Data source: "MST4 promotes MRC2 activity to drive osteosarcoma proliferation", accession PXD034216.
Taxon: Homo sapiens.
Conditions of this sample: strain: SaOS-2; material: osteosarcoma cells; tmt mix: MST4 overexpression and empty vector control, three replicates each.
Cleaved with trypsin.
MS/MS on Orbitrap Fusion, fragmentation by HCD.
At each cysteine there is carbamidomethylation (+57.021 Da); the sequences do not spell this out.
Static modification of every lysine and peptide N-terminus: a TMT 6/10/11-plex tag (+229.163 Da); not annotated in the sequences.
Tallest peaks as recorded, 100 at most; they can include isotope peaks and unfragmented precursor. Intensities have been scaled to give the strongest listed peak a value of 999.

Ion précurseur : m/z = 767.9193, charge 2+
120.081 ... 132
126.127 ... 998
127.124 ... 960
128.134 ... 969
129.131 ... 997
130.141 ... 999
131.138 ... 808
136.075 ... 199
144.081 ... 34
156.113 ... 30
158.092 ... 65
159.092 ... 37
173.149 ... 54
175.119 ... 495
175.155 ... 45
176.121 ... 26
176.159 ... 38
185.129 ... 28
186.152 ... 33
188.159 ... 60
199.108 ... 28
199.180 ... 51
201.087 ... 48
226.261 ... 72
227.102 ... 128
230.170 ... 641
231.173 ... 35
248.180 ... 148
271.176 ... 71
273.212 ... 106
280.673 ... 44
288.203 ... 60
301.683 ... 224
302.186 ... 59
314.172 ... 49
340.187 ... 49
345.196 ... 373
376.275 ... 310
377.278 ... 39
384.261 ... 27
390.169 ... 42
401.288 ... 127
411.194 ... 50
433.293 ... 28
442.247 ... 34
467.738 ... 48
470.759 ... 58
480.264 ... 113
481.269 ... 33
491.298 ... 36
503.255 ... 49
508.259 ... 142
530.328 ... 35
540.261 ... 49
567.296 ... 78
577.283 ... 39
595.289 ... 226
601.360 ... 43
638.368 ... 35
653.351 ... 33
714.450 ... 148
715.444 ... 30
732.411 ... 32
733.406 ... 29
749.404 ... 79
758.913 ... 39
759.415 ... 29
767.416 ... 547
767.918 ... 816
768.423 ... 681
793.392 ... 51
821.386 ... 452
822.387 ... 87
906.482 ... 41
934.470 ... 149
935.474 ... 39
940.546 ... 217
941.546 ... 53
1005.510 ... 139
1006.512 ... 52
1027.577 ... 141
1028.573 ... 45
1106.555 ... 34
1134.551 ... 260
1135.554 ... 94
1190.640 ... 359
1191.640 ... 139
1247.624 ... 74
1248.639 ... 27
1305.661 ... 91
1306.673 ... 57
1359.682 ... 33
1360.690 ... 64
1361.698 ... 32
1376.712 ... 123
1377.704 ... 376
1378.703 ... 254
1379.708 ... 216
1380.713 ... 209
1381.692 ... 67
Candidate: DYSPELAELIR (99%)
Modifications: only the fixed ones; Calculated mass: 1533.8242 Da; Error: -0.1 ppm; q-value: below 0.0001; Organism: Homo sapiens; Measured neutral mass: 1533.824 Da; Order taken from the database: P4-E5
Peak identities: 126.127 reporter, 127.124 reporter, 128.134 reporter, 129.131 reporter, 130.141 reporter, 131.138 reporter, 136.075 immonium Y, 158.092 y1-NH3, 175.119 y1, 176.121 y1 13C, 185.129 int. LA, 199.108 int. PE-CO, 201.087 int. AE, 227.102 int. PE, 230.170 whole tag, 231.173 whole tag 13C, 271.176 y2-NH3, 288.203 y2, 314.172 int. ELA, 340.187 int. PEL, 345.196 b1, 384.261 y3-NH3, 401.288 y3, 480.264 a2, 481.269 a2 13C, 508.259 b2, 530.328 y4, 540.261 int. PELAE, 567.296 a3, 577.283 b3-H2O, 595.289 b3, 601.360 y5, 653.351 int. PELAEL, 714.450 y6, 758.913 precursor-H2O^2, 759.415 precursor-H2O^2 13C, 767.918 precursor^2, 768.423 precursor^2 13C, 793.392 a5, 821.386 b5, 822.387 b5 13C, 934.470 b6, 935.474 b6 13C, 940.546 y8, 941.546 y8 13C, 1005.510 b7, 1006.512 b7 13C, 1027.577 y9, 1028.573 y9 13C, 1106.555 a8, 1134.551 b8, 1135.554 b8 13C, 1190.640 y10, 1191.640 y10 13C, 1247.624 b9